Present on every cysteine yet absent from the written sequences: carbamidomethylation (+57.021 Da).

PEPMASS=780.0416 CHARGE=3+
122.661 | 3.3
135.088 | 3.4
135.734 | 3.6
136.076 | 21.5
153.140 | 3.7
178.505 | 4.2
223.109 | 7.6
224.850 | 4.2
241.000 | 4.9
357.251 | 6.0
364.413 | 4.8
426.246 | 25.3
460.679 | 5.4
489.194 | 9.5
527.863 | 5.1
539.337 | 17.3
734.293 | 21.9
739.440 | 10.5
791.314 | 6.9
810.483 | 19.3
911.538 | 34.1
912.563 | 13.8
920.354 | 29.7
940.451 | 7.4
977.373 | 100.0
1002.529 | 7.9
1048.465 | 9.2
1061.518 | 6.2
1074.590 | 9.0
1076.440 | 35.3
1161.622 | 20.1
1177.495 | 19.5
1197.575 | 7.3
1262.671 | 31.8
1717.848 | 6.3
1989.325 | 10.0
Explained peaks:
ion	m/z
y4	426.246
y5 +L	539.337
y7 +TV	739.440
y8 +A	810.483
y9 +T	911.538
y10 +Y	1074.590
y11 +S	1161.622
y12 +T	1262.671
b5^2	223.109
b7 +CE	734.293
b8 +G	791.314
b9 +E	920.354
b9^2	460.679
b10 +G	977.373
b10^2	489.194
b11 +V	1076.440
b12 +T	1177.495
imm Y	136.076
Best match: RSSGGCEGEGVTSYTATVLHAAK (firm, 99%)
Mods: only the fixed ones
Error: +0.4 ppm
Bond coverage: 13 of 22
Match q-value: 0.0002
Protein: Titin-like (LOC113501661, A0A7E5WD45)
Residues: 237-259
Organism: Trichoplusia ni
Residues the ladder does not order: R1-G5, C6-E7, T17-V18, H20-K23

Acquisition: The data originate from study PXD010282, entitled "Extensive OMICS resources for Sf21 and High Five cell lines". The study's record names Spodoptera frugiperda and Trichoplusia ni. Conditions of this sample: strain: High Five; material: cells; extract: tryptic peptides, high pH reversed-phase prefractionated; method: MaxQuant Andromeda peak list, HCD FTMS. For digestion, trypsin was used. Charge deconvolution was applied to those fragments whose charge was readable.